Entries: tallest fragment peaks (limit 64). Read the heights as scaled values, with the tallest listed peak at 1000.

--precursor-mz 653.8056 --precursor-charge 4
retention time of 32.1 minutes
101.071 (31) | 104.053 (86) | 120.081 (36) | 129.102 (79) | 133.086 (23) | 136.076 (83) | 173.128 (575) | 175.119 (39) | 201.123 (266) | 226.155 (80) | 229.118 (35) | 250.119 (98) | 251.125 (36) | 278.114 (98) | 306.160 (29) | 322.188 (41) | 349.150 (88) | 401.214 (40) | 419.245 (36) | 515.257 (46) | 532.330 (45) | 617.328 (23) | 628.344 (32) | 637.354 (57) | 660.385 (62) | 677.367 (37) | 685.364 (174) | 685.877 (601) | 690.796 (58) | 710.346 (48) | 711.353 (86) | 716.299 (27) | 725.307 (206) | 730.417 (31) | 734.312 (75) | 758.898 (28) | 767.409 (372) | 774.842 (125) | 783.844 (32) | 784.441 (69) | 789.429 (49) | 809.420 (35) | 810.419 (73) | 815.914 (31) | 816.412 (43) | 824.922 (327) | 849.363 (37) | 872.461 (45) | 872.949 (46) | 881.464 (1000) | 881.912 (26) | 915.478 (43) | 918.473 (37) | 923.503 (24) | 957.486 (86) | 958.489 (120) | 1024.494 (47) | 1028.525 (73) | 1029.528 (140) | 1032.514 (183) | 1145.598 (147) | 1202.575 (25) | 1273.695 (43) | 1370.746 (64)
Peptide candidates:
1) EAHERPEAMEEASVMMVGLNPER (confidence 90%)
Elemental formula: C107H174N32O38S3
Calculated monoisotopic mass: 2611.1829 Da
Mass error: +4.0 ppm
Share of listed intensity explained: 22%
Cleavages seen: 10 of 22
Observed mass: 2611.193 Da
Peak assignments:
- immonium M, 104.05
- y1, 175.12
- y5-NH3^2, 306.16
- y3, 401.21
- y4, 515.26
- y5, 628.34
- y6, 685.36
- b12^2, 690.80
- b13-H2O^2, 725.31
- b13^2, 734.31
- y7-NH3, 767.41
- b14-H2O^2, 774.84
- b14^2, 783.84
- y7, 784.44
- b15^2, 849.36
- y8, 915.48
Probably co-isolated: TVIDYPKINEEQLIMR, 3+, precursor 654.69. Ions: b2 201.12, y3 419.25, y4 532.33, y5 660.39, y6 789.43, y7 918.47, y8 1032.51, y9 1145.60, y10 1273.70, y11 1370.75

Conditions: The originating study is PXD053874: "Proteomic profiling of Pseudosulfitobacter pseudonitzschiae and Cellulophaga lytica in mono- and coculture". Organisms in this study: Cellulophaga lytica and Pseudosulfitobacter pseudonitzschiae. Protein cleavage by trypsin. Instrument: Orbitrap Exploris 480; fragmentation: HCD.